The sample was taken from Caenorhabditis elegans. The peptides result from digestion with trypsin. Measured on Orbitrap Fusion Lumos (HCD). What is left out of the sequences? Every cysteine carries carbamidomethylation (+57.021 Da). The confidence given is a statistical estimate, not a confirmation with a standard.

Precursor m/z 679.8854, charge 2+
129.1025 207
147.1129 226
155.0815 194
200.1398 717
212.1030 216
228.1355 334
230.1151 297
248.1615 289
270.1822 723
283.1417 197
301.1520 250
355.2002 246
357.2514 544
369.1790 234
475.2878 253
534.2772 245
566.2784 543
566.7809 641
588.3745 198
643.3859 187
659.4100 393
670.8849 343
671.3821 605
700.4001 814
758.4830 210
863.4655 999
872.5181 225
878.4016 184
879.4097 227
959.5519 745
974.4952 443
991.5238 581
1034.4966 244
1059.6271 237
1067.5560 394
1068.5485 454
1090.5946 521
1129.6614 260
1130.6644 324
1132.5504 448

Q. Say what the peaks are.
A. 129.1025 = y1-H2O, 147.1129 = y1, 212.1030 = b2-H2O, 230.1151 = b2, 248.1615 = y2, 283.1417 = b3-H2O, 301.1520 = b3, 475.2878 = y4, 588.3745 = y5, 659.4100 = y6, 670.8849 = p-H2O^2, 671.3821 = p-NH3^2, 758.4830 = y7, 872.5181 = y8, 959.5519 = y9, 1129.6614 = y11, 1130.6644 = y11 iso1

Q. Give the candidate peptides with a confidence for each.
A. QTAVSNVALNLTK (very high)

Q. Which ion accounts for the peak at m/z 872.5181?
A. The signal at m/z 872.5181 is annotated y8: the last 8 residues (NVALNLTK), charge 1+.

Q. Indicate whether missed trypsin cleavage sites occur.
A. Missed cleavages: none.